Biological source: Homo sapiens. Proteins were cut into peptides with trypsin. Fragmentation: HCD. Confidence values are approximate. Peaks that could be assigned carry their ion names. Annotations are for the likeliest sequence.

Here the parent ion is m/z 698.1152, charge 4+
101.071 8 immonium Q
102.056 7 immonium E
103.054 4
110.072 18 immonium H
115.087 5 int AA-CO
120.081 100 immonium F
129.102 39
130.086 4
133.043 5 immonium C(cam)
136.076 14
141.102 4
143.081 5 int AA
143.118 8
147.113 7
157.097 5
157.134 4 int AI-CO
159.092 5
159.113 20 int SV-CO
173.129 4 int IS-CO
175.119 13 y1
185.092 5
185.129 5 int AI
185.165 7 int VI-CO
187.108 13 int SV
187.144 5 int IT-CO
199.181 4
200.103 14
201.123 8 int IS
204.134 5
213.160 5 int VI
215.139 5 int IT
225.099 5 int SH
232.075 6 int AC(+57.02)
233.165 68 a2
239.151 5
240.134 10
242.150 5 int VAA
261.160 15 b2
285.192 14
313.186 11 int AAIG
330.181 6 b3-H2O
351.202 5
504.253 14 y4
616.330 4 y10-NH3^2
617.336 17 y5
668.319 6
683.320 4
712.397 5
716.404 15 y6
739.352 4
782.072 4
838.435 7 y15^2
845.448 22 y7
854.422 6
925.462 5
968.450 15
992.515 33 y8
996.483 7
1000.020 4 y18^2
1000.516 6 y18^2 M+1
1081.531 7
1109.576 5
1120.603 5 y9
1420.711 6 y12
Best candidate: FISVAC(+57.02)ISHVAAIGDQKFEVITNNR
Match probability: 90%
Modifications: carbamidomethylation on C6
Elemental formula: C123H197N35O37S
Calculated mass: 2788.4330 Da
Matched intensity: 69%
Bond coverage: 11 of 24
Organism: Homo sapiens